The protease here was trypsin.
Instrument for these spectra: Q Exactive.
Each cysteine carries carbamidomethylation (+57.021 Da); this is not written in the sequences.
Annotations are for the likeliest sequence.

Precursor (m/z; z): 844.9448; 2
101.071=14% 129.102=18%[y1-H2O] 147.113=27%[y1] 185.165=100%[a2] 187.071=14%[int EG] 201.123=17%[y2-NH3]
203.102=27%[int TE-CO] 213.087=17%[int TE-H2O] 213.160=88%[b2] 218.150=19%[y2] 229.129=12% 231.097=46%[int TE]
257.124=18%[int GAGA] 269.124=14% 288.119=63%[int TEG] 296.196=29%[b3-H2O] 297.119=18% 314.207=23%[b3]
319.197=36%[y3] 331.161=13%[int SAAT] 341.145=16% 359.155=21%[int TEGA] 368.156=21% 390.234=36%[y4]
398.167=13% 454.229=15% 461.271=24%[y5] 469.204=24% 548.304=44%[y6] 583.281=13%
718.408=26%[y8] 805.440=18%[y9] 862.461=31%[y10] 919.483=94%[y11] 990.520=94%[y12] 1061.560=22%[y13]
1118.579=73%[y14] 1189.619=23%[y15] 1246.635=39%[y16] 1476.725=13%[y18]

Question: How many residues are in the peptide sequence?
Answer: Residues: 20.

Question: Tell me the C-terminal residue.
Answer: Lysine [K].

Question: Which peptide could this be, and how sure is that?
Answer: LVTEGAGAAGGSGLSAATAK
Chance of being right: 0.99
Other candidates: none

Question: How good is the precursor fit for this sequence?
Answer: With a calculated m/z of 844.9443, the error comes to +0.6 ppm.

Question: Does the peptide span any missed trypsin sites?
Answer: No missed cleavages.

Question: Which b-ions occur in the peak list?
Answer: b2 and b3.